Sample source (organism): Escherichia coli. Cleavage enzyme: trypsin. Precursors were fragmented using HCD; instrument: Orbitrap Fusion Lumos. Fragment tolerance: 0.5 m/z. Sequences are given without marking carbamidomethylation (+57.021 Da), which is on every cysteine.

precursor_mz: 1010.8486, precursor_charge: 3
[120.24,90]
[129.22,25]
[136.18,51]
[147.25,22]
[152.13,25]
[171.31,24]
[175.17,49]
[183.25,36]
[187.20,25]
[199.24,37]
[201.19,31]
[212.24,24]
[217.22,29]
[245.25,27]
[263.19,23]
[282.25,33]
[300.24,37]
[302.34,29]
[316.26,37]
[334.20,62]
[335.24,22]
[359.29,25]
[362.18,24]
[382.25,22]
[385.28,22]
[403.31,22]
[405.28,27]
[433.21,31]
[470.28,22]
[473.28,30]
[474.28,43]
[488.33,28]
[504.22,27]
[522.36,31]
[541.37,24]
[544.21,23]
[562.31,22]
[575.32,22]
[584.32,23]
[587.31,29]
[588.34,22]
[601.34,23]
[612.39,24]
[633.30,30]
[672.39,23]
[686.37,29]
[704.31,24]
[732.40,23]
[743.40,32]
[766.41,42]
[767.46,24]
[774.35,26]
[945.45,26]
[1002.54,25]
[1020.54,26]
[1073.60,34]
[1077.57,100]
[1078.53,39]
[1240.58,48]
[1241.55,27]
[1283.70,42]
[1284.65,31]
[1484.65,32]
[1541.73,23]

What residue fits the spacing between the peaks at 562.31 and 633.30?
Delta = 70.99; match: alanine (A) (residue mass 71.04).

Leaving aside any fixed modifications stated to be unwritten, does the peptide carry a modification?
Modified: yes (oxidation on M4).

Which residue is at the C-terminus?
Lysine, symbol K.

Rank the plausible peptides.
  AEVM(ox)DAVAPGGLGGTYAGNPIACVAALEVLK [high]

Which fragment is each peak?
y1-H2O 129.22 | Imm-Y 136.18 | y1 147.25 | b2 201.19 | b3 300.24 | y3 359.29 | y4-H2O 470.28 | y4 488.33 | b5-H2O 544.21 | b5 562.31 | y5-NH3 584.32 | y5 601.34 | b6 633.30 | y6 672.39 | a7 704.31 | b7 732.40 | y7 743.40 | y9 1002.54 | y10 1073.60 | y12 1283.70 | y12 13C 1284.65

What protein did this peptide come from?
4-aminobutyrate aminotransferase GabT (gabT, P22256), residues 283 to 313.

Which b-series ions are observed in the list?
b2, b3, b5, b6 and b7.

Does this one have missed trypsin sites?
No.